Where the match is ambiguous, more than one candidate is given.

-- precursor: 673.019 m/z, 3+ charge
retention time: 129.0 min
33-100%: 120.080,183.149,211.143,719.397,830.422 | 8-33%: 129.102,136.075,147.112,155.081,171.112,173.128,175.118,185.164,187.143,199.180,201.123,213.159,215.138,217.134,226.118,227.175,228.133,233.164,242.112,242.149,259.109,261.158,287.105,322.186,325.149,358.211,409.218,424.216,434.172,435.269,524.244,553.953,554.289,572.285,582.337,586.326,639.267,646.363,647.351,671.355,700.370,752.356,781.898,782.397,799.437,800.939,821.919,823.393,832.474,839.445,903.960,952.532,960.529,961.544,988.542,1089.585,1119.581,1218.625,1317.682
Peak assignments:
y(1)+	175.118
y(2)+	322.186
y(3)+	435.269
y(4)+	582.337
y(5)+	719.397
y(6)+	832.474
y(7)+	960.529
y(8)+	1089.585
y(9)+	1218.625
y(10)+	1317.682
y(13)++	781.898
y(14)++	830.422
y(14)+++	553.953
y(15)++	903.960
b(2)+	211.143
b(3)+	358.211
b(7)+	700.370
b(8)+	799.437
y(14)-NH3++	821.919
b(15)-H2O++	839.445
a(2)+	183.149
internal PG	155.081
internal TV-CO	173.128
internal TV	201.123
internal LF-CO	233.164
internal PGS	242.112
internal QL	242.149
internal LF	261.158
imm(F)	120.080
y(14)+++ isotope	554.289
y(13)++ isotope	782.397
Sequences that fit: {"PLFPGSTVEEQLHFIFR": "confident"}
PTMs: none
Chemical formula: C96H141N23O25
Calculated mass: 2016.0469 Da
Intensity explained: 64%
Measured neutral mass: 2016.035 Da

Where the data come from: Organism(s): Homo sapiens. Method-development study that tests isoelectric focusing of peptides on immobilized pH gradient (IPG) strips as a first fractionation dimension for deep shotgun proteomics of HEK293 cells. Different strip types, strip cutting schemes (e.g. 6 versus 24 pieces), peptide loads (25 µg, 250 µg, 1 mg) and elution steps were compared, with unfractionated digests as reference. Sample details: run type: fraction series; strain: HEK293; material: cells; dose: 1 mg peptide; fraction: 03. Digestion was done with trypsin. Tandem mass spectra were obtained by HCD.